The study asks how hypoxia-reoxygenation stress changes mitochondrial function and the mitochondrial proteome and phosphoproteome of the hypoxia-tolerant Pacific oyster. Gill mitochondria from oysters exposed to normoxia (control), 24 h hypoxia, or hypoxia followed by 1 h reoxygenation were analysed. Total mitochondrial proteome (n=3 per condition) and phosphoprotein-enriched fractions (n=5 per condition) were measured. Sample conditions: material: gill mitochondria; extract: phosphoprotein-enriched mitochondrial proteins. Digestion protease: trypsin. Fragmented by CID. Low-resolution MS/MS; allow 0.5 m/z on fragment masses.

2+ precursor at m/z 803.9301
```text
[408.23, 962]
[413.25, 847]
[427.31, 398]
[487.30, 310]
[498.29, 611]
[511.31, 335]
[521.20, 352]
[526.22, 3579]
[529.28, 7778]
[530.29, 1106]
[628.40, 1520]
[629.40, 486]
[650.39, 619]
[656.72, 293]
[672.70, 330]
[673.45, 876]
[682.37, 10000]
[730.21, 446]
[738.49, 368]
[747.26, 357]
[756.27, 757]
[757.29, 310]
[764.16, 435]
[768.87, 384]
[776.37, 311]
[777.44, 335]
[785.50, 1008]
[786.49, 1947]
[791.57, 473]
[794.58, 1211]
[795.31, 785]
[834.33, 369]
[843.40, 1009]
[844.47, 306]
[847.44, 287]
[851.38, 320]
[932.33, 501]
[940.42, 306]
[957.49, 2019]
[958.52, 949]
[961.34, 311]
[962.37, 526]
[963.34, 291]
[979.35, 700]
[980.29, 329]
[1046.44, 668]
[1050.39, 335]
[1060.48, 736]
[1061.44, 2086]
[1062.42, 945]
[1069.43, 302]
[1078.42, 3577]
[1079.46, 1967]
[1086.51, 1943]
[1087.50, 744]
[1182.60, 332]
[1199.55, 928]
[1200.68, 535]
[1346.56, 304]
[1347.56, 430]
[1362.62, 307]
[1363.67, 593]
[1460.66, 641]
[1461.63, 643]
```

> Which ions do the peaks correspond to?
529.28 [y5], 628.40 [y6 +V], 843.40 [y8 +SQ], 957.49 [y9 +N], 1086.51 [y10 +E], 1199.55 [y11 +L], 1362.62 [y12 +Y], 682.37 [y12(2+)], 408.23 [b3 +MLY], 521.20 [b4 +L], 650.39 [b5 +E], 764.16 [b6 +N], 851.38 [b7 +S], 979.35 [b8 +Q], 1078.42 [b9 +V], 1347.56 [b12 +PTA], 1460.66 [b13 +L], 511.31 [y5-H2O], 413.25 [y8-H2O(2+)], 940.42 [y9-NH3], 1069.43 [y10-NH3], 1182.60 [y11-NH3], 747.26 [b6-NH3], 834.33 [b7-NH3], 961.34 [b8-H2O], 962.37 [b8-NH3], 1060.48 [b9-H2O], 1061.44 [b9-NH3], 530.29 [y5 M+1], 629.40 [y6 M+1], 844.47 [y8 M+1], 958.52 [y9 M+1], 963.34 [b8-NH3 M+1], 980.29 [b8 M+1], 1062.42 [b9-NH3 M+1], 1079.46 [b9 M+1], 1087.50 [y10 M+1], 1200.68 [y11 M+1], 1461.63 [b13 M+1]

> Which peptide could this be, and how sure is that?
#1 MLYLENSQVPTALK, 99%

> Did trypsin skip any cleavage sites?
None.

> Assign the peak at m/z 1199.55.
For m/z 1199.55, the assignment is y11: the last 11 residues (LENSQVPTALK), charge 1+.